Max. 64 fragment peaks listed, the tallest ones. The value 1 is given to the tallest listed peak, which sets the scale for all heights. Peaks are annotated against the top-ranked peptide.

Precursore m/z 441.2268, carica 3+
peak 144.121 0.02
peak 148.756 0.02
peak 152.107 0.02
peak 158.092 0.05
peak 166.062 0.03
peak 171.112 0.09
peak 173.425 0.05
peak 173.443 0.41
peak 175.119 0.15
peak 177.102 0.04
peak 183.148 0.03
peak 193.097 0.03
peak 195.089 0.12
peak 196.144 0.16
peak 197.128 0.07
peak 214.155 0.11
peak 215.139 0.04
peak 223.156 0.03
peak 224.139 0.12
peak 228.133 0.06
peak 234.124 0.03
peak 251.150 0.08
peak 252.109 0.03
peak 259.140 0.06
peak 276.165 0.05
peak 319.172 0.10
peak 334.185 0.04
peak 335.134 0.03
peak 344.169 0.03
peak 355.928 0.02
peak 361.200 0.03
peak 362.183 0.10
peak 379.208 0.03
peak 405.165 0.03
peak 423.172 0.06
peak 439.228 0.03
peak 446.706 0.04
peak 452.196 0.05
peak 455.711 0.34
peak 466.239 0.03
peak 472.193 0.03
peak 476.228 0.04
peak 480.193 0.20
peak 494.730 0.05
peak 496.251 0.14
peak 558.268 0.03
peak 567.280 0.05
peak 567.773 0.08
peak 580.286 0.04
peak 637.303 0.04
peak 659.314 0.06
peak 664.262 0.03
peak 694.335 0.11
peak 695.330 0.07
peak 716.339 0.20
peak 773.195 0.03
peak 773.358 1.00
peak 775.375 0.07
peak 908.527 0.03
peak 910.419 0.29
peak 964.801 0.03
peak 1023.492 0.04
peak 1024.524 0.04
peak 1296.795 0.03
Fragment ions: y1 = 175.119 | y2 = 276.165 | y3 = 439.228 | y4 = 496.251 | y5 = 659.314 | y6 = 716.339 | y7 = 773.358 | y8 = 910.419 | y8 2+ = 455.711 | y9 = 1023.492 | b2 = 171.112 | y1-NH3 = 158.092 | y2-NH3 = 259.140 | y8-H2O 2+ = 446.706 | y10-H2O 2+ = 567.280 | y10-NH3 2+ = 567.773 | internal-LH-CO = 223.156 | internal-VQ = 228.133 | internal-LH = 251.150 | internal-GGYG = 335.134 | internal-QLH = 379.208
Top hit: AVQLHGGYGYTR (99%)
Molecular formula: C59H88N18O17; Monoisotopic mass: 1320.6575 Da; Error: +0.8 ppm; Intensity explained: 52%; Cleavages seen: 10 of 11; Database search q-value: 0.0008; Protein: Butyryl-CoA dehydrogenase (bcd2, Q18AQ1); Position in protein: 333-344; Order taken from the database: A1-V2
Probable second peptide in the scan: HGGGGGGFGGGGFGSR (3+), giving b2 = 195.089 | b3 = 252.109 | y3 = 319.172 | b6 = 423.172 | y4 = 466.239 | b7 = 480.193 | y6 = 580.286 | y7 = 637.303

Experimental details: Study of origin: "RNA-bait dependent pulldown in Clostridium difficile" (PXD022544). The sample is from Clostridioides difficile 630. Experimental condition: strain: 630; material: cell lysate; extract: RNA-bait pull-down eluate (streptavidin beads). The protease used was trypsin. Precursors were fragmented using HCD; instrument: Orbitrap Fusion.